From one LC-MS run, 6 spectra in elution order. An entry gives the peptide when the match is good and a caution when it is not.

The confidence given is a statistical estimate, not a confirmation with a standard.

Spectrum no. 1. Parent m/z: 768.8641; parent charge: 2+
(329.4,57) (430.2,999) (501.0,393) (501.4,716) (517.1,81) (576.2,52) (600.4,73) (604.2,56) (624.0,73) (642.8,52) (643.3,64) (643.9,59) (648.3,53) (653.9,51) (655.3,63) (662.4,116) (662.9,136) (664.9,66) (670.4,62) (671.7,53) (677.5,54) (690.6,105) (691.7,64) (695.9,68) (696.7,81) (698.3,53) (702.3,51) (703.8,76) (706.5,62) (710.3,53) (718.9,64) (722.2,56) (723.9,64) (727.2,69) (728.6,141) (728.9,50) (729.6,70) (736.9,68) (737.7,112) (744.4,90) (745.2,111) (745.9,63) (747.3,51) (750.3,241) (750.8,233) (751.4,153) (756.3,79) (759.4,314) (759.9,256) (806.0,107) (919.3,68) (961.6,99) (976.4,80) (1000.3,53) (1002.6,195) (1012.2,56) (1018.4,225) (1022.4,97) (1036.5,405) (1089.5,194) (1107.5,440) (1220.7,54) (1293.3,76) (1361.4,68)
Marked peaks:
430.2: y_4
501.4: y_5
600.4: y_6
1002.6: y_10
1036.5: b_11
1107.5: b_12
517.1: b_6-H2O
604.2: b_7-H2O
919.3: b_10-H2O
1018.4: b_11-H2O
1089.5: b_12-H2O
759.4: parent-H2O++
Peptide call: GTTAGFSDEAVAPGTR (strong, 90%)
Molecular formula: C64H101N19O25 | Calculated monoisotopic mass: 1535.7216 Da | Error: -5.2 ppm | Observed mass: 1535.714 Da

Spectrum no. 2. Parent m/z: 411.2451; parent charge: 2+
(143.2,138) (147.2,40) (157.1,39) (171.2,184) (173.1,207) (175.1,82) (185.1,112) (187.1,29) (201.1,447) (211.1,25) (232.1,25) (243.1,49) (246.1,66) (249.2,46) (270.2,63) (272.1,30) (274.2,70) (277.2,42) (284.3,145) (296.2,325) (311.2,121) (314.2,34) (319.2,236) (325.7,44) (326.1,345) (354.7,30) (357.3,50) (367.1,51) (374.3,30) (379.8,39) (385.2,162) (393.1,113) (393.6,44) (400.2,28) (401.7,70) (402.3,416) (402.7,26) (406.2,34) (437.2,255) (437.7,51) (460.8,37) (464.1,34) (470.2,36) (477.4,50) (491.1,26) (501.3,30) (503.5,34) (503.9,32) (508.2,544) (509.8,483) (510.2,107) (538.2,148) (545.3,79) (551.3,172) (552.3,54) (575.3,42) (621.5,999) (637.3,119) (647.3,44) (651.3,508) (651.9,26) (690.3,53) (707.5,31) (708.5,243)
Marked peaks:
175.1: y_1
274.2: y_2
437.2: y_3
508.2: y_4
621.5: y_5
311.2: y_5++
708.5: y_6
201.1: b_2
314.2: b_3
385.2: b_4
647.3: b_6
157.1: y_1-H2O
296.2: b_3-H2O
367.1: b_4-H2O
173.1: a_2
357.3: a_4
402.3: parent-H2O++
Peptide call: ISIAYVR (very strong, 99%)
Molecular formula: C38H64N10O10 | Calculated monoisotopic mass: 820.4807 Da | Error: -6.1 ppm | Observed mass: 820.476 Da

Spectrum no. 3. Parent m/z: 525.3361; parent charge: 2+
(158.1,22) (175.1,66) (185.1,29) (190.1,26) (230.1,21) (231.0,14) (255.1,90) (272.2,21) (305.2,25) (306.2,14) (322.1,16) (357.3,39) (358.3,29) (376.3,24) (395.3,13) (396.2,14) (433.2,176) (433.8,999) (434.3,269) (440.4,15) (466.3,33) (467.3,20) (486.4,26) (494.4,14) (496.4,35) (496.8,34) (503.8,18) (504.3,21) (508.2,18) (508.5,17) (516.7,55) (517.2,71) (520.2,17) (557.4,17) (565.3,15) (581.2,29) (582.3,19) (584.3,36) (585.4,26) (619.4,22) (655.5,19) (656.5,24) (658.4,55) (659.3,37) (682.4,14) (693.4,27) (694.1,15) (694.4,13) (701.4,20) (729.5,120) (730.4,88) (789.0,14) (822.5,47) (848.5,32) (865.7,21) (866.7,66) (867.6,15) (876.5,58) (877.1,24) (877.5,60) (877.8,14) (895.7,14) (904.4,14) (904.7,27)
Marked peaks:
357.3: y_3
584.3: y_5
865.7: y_8
433.2: y_8++
185.1: b_2
466.3: b_5
693.4: b_7
848.5: y_8-NH3
Peptide call: LAPIAVQPLK (strong, 90%)
Molecular formula: C50H88N12O12 | Calculated monoisotopic mass: 1048.6645 Da | Error: -6.5 ppm | Observed mass: 1048.658 Da

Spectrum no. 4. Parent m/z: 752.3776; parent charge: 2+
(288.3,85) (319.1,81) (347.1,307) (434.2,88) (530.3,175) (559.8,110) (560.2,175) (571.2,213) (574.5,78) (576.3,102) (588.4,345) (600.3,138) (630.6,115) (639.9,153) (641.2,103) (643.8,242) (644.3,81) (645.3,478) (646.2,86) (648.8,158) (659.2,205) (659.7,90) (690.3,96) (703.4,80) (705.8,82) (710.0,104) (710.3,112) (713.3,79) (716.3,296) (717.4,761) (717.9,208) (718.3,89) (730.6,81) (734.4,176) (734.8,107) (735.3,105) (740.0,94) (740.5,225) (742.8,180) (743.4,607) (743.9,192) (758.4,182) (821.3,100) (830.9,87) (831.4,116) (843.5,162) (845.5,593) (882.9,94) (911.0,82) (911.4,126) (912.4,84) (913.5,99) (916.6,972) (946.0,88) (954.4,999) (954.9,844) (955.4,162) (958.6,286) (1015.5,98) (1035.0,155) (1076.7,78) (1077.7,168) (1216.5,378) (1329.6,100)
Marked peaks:
530.3: y_4
645.3: y_5
758.4: y_6
845.5: y_7
916.6: y_8
1015.5: y_9
588.4: b_5
659.2: b_6
1329.6: b_12
571.2: b_5-NH3
347.1: a_3
560.2: a_5
831.4: a_8
288.3: y_2 or b_2
1216.5: y_11 or b_11
743.4: parent-H2O++
646.2: y_5 isotope
Peptide call: WTSNVASLDNQIR (very strong, 99%)
Molecular formula: C64H102N20O22 | Calculated monoisotopic mass: 1502.7478 Da | Error: -4.7 ppm | Observed mass: 1502.741 Da

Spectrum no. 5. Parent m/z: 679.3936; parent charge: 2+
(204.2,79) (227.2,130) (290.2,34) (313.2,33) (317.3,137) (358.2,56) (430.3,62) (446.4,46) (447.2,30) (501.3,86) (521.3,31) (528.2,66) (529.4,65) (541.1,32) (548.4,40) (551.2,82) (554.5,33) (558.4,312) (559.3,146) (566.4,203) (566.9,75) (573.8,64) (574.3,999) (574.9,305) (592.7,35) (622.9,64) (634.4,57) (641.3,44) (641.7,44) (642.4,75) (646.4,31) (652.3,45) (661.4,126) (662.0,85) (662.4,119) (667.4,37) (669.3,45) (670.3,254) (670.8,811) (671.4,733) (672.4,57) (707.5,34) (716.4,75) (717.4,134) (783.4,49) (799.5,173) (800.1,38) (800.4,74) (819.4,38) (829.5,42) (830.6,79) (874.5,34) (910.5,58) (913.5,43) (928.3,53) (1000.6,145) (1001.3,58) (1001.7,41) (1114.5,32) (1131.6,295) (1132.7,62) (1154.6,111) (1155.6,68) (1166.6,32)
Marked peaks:
204.2: y_2
317.3: y_3
430.3: y_4
501.3: y_5
558.4: y_6
671.4: y_7
799.5: y_9
913.5: y_10
1000.6: y_11
1131.6: y_12
566.4: y_12++
622.9: y_13++
227.2: b_2
358.2: b_3
800.4: b_8
928.3: b_10
1154.6: b_12
669.3: b_7-H2O
783.4: b_8-NH3
910.5: b_10-H2O
670.8: parent-H2O++
672.4: y_7 isotope
1132.7: y_12 isotope
1155.6: b_12 isotope
Peptide call: LLMSNGAIGAIIGK (very strong, 99%)
Molecular formula: C60H108N16O17S | Calculated monoisotopic mass: 1356.7799 Da | Error: -5.3 ppm | Observed mass: 1356.773 Da

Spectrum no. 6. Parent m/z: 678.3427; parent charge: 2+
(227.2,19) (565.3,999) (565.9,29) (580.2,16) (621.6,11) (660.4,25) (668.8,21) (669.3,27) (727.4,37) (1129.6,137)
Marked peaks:
1129.6: y_9
565.3: y_9++
227.2: b_2
727.4: y_6-NH3
669.3: parent-H2O++
Peptide call: LLPC[+57.0215]QTFAFMK (weak, 60%)
Observed mass: 1354.671 Da

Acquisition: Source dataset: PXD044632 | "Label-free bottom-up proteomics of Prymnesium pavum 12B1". The specimen is from Prymnesium parvum. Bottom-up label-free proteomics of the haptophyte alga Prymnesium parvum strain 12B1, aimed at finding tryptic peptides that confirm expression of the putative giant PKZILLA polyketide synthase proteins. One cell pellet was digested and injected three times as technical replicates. Enzyme used for proteolysis: trypsin. Tandem mass spectra were obtained on Orbitrap Fusion by means of CID fragmentation. The fragment scans are low resolution (about ±0.5 m/z).